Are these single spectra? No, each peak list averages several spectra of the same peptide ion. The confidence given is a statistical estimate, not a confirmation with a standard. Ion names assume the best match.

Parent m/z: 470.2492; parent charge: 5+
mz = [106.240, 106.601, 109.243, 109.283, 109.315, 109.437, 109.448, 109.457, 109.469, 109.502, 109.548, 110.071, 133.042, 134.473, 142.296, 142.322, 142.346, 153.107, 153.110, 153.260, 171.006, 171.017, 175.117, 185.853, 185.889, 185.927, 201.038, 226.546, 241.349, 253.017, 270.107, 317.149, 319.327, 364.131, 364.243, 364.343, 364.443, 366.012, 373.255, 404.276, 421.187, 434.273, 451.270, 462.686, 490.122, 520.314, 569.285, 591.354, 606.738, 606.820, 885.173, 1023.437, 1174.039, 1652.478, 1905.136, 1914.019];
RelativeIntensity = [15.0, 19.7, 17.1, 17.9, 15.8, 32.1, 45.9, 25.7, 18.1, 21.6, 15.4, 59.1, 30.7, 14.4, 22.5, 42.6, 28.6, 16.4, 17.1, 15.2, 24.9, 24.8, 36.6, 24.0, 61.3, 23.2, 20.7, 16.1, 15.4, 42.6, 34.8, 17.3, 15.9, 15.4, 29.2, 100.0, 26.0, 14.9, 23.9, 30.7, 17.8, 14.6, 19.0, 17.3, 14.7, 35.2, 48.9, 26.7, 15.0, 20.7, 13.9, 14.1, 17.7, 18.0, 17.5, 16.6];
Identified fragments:
ion	m/z
H immonium	110.071
y1	175.117
y4	520.314
C(cam) immonium	133.042
b1	404.276
y5	591.354
y3	373.255
b8(2+)	606.820
Hits:
1. [iTRAQ8plex]-VC[Carbamidomethyl]PSHVLDFQPGDAFVVR 90%
Modifications: an iTRAQ 8-plex tag on the N-terminus and carbamidomethylation on C2
Calculated monoisotopic mass: 2346.2097 Da
Intensity explained: 19%
From protein: Beta carbonic anhydrase 1, chloroplastic (BCA1, P27140)
Residues whose order the peaks leave open: C2-D8, F9-D13

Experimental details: Sample: Arabidopsis thaliana. Ion dissociation was performed by HCD.